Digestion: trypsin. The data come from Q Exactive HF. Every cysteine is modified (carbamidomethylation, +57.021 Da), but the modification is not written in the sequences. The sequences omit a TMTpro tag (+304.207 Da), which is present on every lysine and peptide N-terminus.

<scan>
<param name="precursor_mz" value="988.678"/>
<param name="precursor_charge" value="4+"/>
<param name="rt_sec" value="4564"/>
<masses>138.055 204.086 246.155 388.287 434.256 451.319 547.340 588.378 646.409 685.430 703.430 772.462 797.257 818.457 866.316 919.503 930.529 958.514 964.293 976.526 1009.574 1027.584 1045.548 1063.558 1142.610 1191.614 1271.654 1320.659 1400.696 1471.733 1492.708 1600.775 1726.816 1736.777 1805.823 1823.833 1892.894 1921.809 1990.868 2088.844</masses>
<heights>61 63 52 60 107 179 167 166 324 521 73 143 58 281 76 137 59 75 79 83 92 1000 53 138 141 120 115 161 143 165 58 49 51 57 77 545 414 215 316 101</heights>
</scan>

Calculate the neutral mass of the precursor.
3950.683 Da, calculated as (m/z − 1.00728) × 4.

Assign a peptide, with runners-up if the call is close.
ELVGDTGSQEGDNEQPS(ph)GS(ph)EAEEDPSASPHK
Estimated confidence: very strong
Lower-ranked matches: none

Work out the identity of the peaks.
{"b1": 434.256, "y1": 451.319, "b2": 547.340, "y2": 588.378, "b3": 646.409, "y3": 685.430, "b4": 703.430, "y4": 772.462, "b5": 818.457, "b6": 919.503, "y6": 930.529, "b7-H2O": 958.514, "b7": 976.526, "y7-H2O": 1009.574, "y7": 1027.584, "b8-H2O": 1045.548, "b8": 1063.558, "y8": 1142.610, "b9": 1191.614, "y9": 1271.654, "b10": 1320.659, "y10": 1400.696, "y11": 1471.733, "b12": 1492.708, "y12": 1600.775, "y14-H3PO4": 1726.816, "y16-H3PO4": 1990.868, "y16": 2088.844}